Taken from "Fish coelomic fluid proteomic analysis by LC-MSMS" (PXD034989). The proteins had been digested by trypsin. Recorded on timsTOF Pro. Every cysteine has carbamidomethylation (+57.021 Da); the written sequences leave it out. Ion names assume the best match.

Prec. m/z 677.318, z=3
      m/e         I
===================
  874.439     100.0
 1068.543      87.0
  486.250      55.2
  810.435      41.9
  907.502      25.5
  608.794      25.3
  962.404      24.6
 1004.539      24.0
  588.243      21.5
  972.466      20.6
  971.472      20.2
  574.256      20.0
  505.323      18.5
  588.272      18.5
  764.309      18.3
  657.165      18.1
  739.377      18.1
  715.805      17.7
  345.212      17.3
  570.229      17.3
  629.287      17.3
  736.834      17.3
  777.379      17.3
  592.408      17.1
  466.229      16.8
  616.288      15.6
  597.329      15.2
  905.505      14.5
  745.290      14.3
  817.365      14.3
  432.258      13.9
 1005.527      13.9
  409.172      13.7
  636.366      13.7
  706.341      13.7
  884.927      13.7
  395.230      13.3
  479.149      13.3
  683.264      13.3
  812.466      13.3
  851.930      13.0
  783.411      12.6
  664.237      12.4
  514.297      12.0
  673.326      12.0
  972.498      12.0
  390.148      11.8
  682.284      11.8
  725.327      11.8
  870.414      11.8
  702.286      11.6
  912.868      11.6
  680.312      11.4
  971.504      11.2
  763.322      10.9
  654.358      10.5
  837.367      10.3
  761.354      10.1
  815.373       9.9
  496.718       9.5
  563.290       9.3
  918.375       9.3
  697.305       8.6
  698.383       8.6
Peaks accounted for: 345.212 = y3; 486.250 = y9 2+; 570.229 = b5-H2O; 588.243 = b5; 706.341 = y6; 777.379 = y7; 810.435 = y8-CH4SO; 815.373 = b7; 874.439 = y8; 962.404 = b8; 971.472 = y9; 1004.539 = y10-CH4SO; 1068.543 = y10
Match: AQVECLNM(+15.99)PPPAVM(+15.99)DPTK
Assignment confidence: highly likely, 90%
Mods: oxidation on M8 and oxidation on M14 | Intensity explained: 38% | Bonds covered: 8 of 17 | Observed mass: 2028.932 Da | Order not shown by the fragments: A1-C5, L6-N7, V13-D15, P16-K18